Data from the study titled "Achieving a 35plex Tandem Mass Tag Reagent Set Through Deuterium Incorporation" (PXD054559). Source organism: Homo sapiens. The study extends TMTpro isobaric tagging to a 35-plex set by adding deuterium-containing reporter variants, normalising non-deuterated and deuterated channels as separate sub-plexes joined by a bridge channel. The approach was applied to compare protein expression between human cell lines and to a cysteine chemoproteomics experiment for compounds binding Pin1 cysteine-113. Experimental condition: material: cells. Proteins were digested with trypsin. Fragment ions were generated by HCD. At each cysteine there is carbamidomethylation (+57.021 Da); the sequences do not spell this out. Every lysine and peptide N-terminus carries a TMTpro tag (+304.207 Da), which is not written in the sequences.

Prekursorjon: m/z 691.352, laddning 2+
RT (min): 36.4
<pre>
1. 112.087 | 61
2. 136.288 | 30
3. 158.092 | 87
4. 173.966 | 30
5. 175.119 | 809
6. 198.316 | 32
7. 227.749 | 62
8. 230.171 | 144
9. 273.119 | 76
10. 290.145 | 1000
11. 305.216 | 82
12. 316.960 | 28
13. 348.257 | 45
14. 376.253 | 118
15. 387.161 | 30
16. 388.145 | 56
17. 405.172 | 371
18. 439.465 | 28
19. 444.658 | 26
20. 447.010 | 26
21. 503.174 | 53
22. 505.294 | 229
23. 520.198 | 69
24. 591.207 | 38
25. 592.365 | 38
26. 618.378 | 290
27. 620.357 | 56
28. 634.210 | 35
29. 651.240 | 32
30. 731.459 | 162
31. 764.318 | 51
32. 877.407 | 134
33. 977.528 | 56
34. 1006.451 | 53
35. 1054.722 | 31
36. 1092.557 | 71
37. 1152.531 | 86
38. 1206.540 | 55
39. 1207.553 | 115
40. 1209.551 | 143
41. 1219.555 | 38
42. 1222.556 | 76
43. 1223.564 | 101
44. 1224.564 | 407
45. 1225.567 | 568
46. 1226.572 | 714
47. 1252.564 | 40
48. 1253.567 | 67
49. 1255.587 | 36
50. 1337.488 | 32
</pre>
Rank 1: AELIMDDDR 99%
Theoretical neutral mass: 1380.6880 Da
Intensity explained: 57%
Bonds covered: 8 of 8
Protein match: Microtubule-associated protein 9 (MAP9, Q49MG5)
Precursor neutral mass: 1380.689 Da
Stretches of unproven order: none
Peaks accounted for:
175.119	y1
290.145	y2
405.172	y3
520.198	y4
651.240	y5
764.318	y6
877.407	y7
1006.451	y8
376.253	b1
505.294	b2
618.378	b3
731.459	b4
977.528	b6
1092.557	b7
158.092	y1-NH3
273.119	y2-NH3
387.161	y3-H2O
388.145	y3-NH3
503.174	y4-NH3
634.210	y5-NH3
348.257	a1
112.087	imm(R-NH3)
305.216	whole tag